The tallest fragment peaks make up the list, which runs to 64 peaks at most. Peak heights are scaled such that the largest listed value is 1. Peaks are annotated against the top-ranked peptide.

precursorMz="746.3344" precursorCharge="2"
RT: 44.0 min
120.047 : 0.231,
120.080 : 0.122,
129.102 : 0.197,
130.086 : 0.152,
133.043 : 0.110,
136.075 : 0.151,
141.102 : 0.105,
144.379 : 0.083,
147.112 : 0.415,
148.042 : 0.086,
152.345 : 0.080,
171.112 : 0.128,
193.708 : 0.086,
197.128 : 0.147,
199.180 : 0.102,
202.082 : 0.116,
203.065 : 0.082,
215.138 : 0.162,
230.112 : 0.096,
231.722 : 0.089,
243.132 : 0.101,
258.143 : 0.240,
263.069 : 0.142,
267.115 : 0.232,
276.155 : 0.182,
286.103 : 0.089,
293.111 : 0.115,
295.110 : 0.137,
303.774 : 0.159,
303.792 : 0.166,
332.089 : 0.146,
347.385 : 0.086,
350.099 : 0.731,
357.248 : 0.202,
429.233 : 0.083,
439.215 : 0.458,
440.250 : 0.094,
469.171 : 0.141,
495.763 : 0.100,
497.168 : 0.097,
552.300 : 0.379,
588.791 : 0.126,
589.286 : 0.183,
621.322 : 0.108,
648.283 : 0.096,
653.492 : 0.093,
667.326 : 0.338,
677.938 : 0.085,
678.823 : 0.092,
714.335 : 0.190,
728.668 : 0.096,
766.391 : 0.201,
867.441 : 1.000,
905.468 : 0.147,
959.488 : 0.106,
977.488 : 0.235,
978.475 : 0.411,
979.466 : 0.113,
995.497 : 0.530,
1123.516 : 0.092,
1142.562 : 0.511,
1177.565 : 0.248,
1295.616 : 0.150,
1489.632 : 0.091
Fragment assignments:
- y1 +K, 147.112
- y2 +E, 276.155
- y3 +Y, 439.215
- y4 +L, 552.300
- y5 +D, 667.326
- y6 +V, 766.391
- y7 +T, 867.441
- y8 +Q, 995.497
- y9 +F, 1142.562
- b2 +SD, 203.065
- b3 +M(+15.99), 350.099
- b4 +F, 497.168
- y1-H2O, 129.102
- y1-NH3, 130.086
- y2-H2O, 258.143
- y8-H2O, 977.488
- y8-NH3, 978.475
- b3-CH4SO, 286.103
- b3-H2O, 332.089
- a4, 469.171
- precursor-CH4SO++, 714.335
- int. QT, 230.112
- int. DM(+15.99), 263.069
- int. M(+15.99)F-CO, 267.115
- int. YE, 293.111
- int. M(+15.99)F, 295.110
- int. TVDL, 429.233
- imm. F, 120.080
- imm. Y, 136.075
First choice: SDM(+15.99)FQTVDLYEK [secure, 99%]
Molecular formula: C65H98N14O24S
Precursor error: -3.8 ppm
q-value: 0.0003
Source protein: Transgelin (LOC116290234, A0A6P8HBT5)
Residues: 103-114

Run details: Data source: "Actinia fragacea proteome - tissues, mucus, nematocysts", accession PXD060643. The biological material was derived from Actinia fragacea. Proteome survey of the sea anemone Actinia fragacea, comparing the venomous nematocyst extract with four tissues (acrorhagi, tentacles, mesenteric filaments, column) and mucus secretion. Nematocysts were isolated from pooled tentacles of specimen batches, and tissues and mucus were dissected from three specimens, to catalogue toxins, antimicrobial peptides and other bioactive proteins. The peptides result from digestion with trypsin. Spectra from Q Exactive HF, fragmentation method HCD.